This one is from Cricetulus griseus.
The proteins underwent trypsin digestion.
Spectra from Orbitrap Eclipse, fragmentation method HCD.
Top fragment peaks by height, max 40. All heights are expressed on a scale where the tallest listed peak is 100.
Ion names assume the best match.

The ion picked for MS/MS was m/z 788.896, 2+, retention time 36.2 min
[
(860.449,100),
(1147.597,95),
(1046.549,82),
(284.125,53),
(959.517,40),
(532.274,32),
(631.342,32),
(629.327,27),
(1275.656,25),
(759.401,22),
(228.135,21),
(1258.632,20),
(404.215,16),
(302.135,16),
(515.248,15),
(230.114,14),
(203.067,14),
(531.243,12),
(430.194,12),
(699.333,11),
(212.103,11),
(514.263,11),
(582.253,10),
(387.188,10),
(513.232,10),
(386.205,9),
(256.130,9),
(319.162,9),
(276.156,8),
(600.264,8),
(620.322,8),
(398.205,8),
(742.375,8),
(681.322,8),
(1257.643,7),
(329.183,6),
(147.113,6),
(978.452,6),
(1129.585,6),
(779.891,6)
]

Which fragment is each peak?
147.113 y1 +K | 276.156 y2 +E | 404.215 y3 +Q | 532.274 y4 +Q | 631.342 y5 +V | 759.401 y6 +Q | 860.449 y7 +T | 959.517 y8 +V | 1046.549 y9 +S | 1147.597 y10 +T | 1275.656 y11 +Q | 203.067 b2 +DS | 302.135 b3 +V | 430.194 b4 +Q | 531.243 b5 +T | 386.205 y3-H2O | 387.188 y3-NH3 | 514.263 y4-H2O | 515.248 y4-NH3 | 742.375 y6-NH3 | 1129.585 y10-H2O | 1257.643 y11-H2O | 1258.632 y11-NH3 | 629.327 y11-H2O++ | 284.125 b3-H2O | 513.232 b5-H2O | 600.264 b6-H2O | 699.333 b7-H2O | 779.891 prec-H2O++ | 212.103 QT-H2O internal | 228.135 VQ internal | 230.114 QT internal | 329.183 VQT internal

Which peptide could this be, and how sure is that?
DSVQTSVTQVQQEK
Est. probability: 99%
Alternatives: none

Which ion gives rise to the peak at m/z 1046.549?
m/z 1046.549, ion y9, the last 9 residues (SVTQVQQEK), charge 1+.

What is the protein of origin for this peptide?
Nuclear mitotic apparatus protein 1 (I79_017912, G3I3A8), residues 520 to 533; it is shared, with other genes numbering 4.

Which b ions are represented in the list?
b2, b3, b4 and b5.

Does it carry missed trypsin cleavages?
The peptide contains none.